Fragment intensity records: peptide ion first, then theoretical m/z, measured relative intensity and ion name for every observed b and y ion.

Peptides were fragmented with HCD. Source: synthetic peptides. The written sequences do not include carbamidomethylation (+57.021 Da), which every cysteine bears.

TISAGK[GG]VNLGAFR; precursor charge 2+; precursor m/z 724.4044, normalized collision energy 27
-----
175.119(50) <y1>
215.139(250) <b2>
302.171(100) <b3>
322.187(80) <y2>
373.208(20) <b4>
393.224(50) <y3>
430.230(20) <b5>
450.246(220) <y4>
509.793(50) <y8++>
538.304(190) <y9++>
563.330(90) <y5>
573.823(190) <y10++>
617.339(1000) <y11++>
672.367(100) <b6>
673.881(60) <y12++>
677.373(420) <y6>
771.436(80) <b7>
776.441(480) <y7>
885.479(20) <b8>
998.563(50) <b9>
1018.579(110) <y8>
1055.584(10) <b10>
1075.601(400) <y9>
1126.621(20) <b11>
1146.638(170) <y10>
1233.670(540) <y11>
1273.690(20) <b12>
-----

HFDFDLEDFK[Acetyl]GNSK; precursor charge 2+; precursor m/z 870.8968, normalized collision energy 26
-----
147.113(50) <y1>
234.145(60) <y2>
285.135(1000) <b2>
348.188(60) <y3>
400.162(230) <b3>
405.209(310) <y4>
547.230(160) <b4>
575.315(180) <y5>
662.257(300) <b5>
722.383(350) <y6>
775.341(140) <b6>
802.367(40) <y13++>
837.410(220) <y7>
904.384(160) <b7>
966.453(250) <y8>
1019.411(290) <b8>
1079.537(360) <y9>
1166.479(110) <b9>
1194.564(270) <y10>
1336.584(210) <b10>
1341.632(300) <y11>
1393.606(60) <b11>
1456.659(930) <y12>
1507.649(50) <b12>
1603.728(310) <y13>
-----

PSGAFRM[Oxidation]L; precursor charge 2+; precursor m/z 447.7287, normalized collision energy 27
-----
132.102(92) <y1>
185.092(306) <b2>
242.114(41) <b3>
279.137(20) <y2>
313.151(71) <b4>
382.181(51) <b7++>
399.202(20) <y7++>
435.238(31) <y3>
582.307(153) <y4>
616.320(31) <b6>
653.344(71) <y5>
710.365(673) <y6>
763.356(20) <b7>
797.397(1000) <y7>
-----

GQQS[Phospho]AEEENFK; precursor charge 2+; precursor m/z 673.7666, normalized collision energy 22
-----
147.113(160) <y1>
186.087(500) <b2>
294.181(120) <y2>
314.146(210) <b3>
408.224(290) <y3>
537.267(250) <y4>
581.227(1000) <y9++>
645.256(90) <y10++>
666.309(520) <y5>
681.224(90) <b6>
795.352(590) <y6>
810.267(90) <b7>
866.389(220) <y7>
1033.387(480) <y8>
1053.352(90) <b9>
1161.446(170) <y9>
1200.421(110) <b10>
-----

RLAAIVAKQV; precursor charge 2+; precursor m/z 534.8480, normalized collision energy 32
-----
118.086(30) <y1>
246.145(300) <y2>
312.713(40) <b6++>
341.230(20) <b3>
348.232(20) <b7++>
374.240(150) <y3>
412.267(90) <b4>
445.277(60) <y4>
476.309(910) <b9++>
525.351(340) <b5>
544.345(20) <y5>
624.419(570) <b6>
695.456(850) <b7>
823.551(1000) <b8>
-----

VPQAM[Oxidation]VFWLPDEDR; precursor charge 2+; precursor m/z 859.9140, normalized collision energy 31
-----
175.119(260) <y1>
197.128(120) <b2>
290.146(110) <y2>
325.187(120) <b3>
396.224(170) <b4>
419.188(290) <y3>
534.215(40) <y4>
543.260(360) <b5>
631.268(1000) <y5>
642.328(130) <b6>
744.352(460) <y6>
789.396(70) <b7>
810.380(260) <y13++>
930.432(540) <y7>
975.476(40) <b8>
1077.500(640) <y8>
1088.560(50) <b9>
1176.568(280) <y9>
1323.604(90) <y10>
1394.641(120) <y11>
1522.699(40) <y12>
-----

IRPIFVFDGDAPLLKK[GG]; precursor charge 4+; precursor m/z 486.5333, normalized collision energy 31
-----
261.156(120) <y1>
270.192(60) <b2>
314.202(60) <b5++>
356.739(310) <y5++>
363.737(100) <b6++>
389.251(240) <y2>
392.258(70) <y6++>
406.556(10) <y10+++>
449.771(40) <y7++>
478.282(30) <y8++>
480.329(290) <b4>
502.335(190) <y3>
535.796(20) <y9++>
580.809(30) <b10++>
609.330(40) <y10++>
610.681(10) <y15+++>
615.419(110) <y4>
627.398(1000) <b5>
712.472(720) <y5>
726.466(690) <b6>
783.509(110) <y6>
873.535(30) <b7>
898.536(20) <y7>
955.557(70) <y8>
1070.584(40) <y9>
-----

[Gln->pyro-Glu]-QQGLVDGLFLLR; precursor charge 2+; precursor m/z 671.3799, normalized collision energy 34
-----
175.119(200) <y1>
240.098(200) <b2>
288.203(130) <y2>
297.119(850) <b3>
401.287(120) <y3>
410.203(350) <b4>
509.272(90) <b5>
548.355(240) <y4>
661.440(50) <y5>
681.320(60) <b7>
718.461(500) <y6>
833.488(1000) <y7>
932.556(630) <y8>
1045.641(20) <y9>
1102.662(40) <y10>
-----

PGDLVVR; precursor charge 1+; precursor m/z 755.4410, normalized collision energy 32
-----
175.119(410) <y1>
270.108(290) <b3>
274.187(60) <y2>
383.193(410) <b4>
482.261(430) <b5>
486.340(1000) <y4>
581.329(100) <b6>
601.367(70) <y5>
-----

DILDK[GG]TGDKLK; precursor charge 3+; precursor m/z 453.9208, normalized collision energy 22
-----
229.118(110) <b2>
452.267(30) <y7++>
509.780(140) <y8++>
560.340(10) <y5>
566.322(1000) <y9++>
661.388(20) <y6>
-----

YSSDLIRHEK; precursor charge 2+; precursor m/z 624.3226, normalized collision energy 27
-----
147.113(310) <y1>
251.103(450) <b2>
276.155(270) <y2>
338.135(50) <b3>
398.245(220) <y6++>
413.214(250) <y3>
453.162(320) <b4>
455.759(80) <y7++>
486.749(120) <b8++>
499.275(880) <y8++>
542.791(950) <y9++>
551.270(1000) <b9++>
566.246(110) <b5>
569.315(540) <y4>
679.330(60) <b6>
682.399(500) <y5>
795.484(510) <y6>
835.431(350) <b7>
910.510(280) <y7>
972.490(430) <b8>
997.543(720) <y8>
1084.575(400) <y9>
1101.532(380) <b9>
-----

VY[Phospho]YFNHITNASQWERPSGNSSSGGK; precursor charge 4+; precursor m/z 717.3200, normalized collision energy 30
-----
147.113(50) <y1>
204.134(40) <y2>
261.156(60) <y3>
343.105(400) <b2>
348.188(40) <y4>
435.220(20) <y5>
452.673(560) <b6++>
506.169(90) <b3>
509.215(130) <b7++>
517.255(30) <y11++>
522.252(20) <y6>
559.739(90) <b8++>
581.776(60) <y12++>
616.760(70) <b9++>
652.279(80) <b10++>
653.237(40) <b4>
654.980(10) <y19+++>
674.816(180) <y13++>
693.316(10) <y8>
695.795(20) <b11++>
700.667(60) <y20+++>
738.681(60) <y21+++>
738.845(120) <y14++>
767.280(100) <b5>
782.361(330) <y15++>
787.704(60) <y22+++>
817.880(160) <y16++>
842.058(420) <y23+++>
874.901(270) <y17++>
877.401(80) <y10>
904.339(180) <b6>
917.385(200) <b14++>
923.068(370) <y24+++>
925.425(1000) <y18++>
981.967(170) <y19++>
1017.423(20) <b7>
1033.502(20) <y11>
1050.496(40) <y20++>
-----

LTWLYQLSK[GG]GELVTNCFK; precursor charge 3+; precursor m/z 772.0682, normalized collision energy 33
-----
147.113(160) <y1>
215.139(400) <b2>
294.181(250) <y2>
401.218(330) <b3>
454.212(290) <y3>
514.302(140) <b4>
568.255(360) <y4>
655.332(100) <y10++>
669.302(960) <y5>
677.366(60) <b5>
698.848(90) <y11++>
755.390(170) <y12++>
768.371(690) <y6>
805.424(90) <b6>
881.455(480) <y7>
900.951(270) <y14++>
1010.498(220) <y8>
1067.519(1000) <y9>
1309.657(200) <y10>
1396.689(350) <y11>
1509.773(180) <y12>
-----

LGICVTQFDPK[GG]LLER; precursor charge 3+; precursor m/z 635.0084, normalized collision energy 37
-----
171.113(110) <b2>
175.119(180) <y1>
284.197(50) <b3>
304.162(70) <y2>
417.246(150) <y3>
435.264(470) <y6++>
444.228(50) <b4>
530.330(260) <y4>
543.296(30) <b5>
644.344(10) <b6>
772.468(120) <y5>
869.520(1000) <y6>
984.547(160) <y7>
1131.616(180) <y8>
1259.674(60) <y9>
1360.722(110) <y10>
1459.790(20) <y11>
-----